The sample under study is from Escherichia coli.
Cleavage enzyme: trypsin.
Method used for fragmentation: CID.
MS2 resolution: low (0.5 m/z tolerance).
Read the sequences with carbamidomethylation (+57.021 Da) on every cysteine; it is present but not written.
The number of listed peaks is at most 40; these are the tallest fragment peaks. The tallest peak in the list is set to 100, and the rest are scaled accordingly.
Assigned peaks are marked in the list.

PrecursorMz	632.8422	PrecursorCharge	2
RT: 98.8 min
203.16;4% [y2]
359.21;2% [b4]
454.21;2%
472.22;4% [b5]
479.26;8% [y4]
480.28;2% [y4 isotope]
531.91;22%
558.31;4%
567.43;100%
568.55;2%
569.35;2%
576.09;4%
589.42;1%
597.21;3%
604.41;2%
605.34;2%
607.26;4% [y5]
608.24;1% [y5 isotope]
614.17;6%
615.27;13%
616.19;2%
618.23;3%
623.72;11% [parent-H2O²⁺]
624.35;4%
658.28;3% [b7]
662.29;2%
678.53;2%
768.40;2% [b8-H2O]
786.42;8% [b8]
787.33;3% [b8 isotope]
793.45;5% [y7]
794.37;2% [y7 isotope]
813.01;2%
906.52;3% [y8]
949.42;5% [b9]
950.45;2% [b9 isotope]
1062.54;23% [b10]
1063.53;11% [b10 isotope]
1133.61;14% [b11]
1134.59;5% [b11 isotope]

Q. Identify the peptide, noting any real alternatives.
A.
1. TSGLLGEQYLAL | near certain, 99%

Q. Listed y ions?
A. y2, y4, y5, y7 and y8.